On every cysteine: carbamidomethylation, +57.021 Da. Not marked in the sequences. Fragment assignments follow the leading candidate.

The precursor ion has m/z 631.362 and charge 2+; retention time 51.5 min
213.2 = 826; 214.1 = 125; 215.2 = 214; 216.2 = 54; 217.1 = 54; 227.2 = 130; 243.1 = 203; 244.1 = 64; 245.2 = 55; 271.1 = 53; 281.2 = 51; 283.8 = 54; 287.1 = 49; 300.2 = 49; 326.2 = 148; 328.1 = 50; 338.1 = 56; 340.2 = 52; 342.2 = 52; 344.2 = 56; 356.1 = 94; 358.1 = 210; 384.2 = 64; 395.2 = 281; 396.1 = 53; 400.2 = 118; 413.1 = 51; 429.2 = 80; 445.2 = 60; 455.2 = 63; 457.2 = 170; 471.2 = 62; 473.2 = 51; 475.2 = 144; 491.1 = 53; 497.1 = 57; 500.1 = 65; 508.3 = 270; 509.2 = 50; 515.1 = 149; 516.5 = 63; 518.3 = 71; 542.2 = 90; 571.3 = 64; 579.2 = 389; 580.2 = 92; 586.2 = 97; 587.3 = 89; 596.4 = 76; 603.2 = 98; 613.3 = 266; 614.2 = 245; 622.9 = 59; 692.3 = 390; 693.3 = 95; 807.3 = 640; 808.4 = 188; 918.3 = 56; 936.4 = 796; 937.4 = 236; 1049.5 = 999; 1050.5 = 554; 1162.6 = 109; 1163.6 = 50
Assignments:
y2 +YR	338.1
y3 +G	395.2
y4 +L	508.3
y5 +A	579.2
y6 +L	692.3
y7 +D	807.3
y8 +E	936.4
y9 +L	1049.5
y10 +L	1162.6
b2 +VL	213.2
b3 +L	326.2
b4 +E	455.2
y4-NH3	491.1
y8-H2O	918.3
y3 isotope	396.1
y4 isotope	509.2
y5 isotope	580.2
y6 isotope	693.3
y7 isotope	808.4
y8 isotope	937.4
y9 isotope	1050.5
y10 isotope	1163.6
Sequence: VLLEDLALGYR
Confidence in the match: firm
Elemental formula: C58H96N14O17; Protein: Plipastatin synthase subunit D (ppsD, P94459); Observed mass: 1260.709 Da

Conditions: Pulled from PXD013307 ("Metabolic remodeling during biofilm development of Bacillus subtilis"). Taxonomy: Bacillus subtilis subsp. subtilis NCIB 3610 = ATCC 6051 = DSM 10. The peptides come from proteins digested with trypsin. Fragmentation was done with HCD. MS2 resolution: low (0.5 m/z tolerance).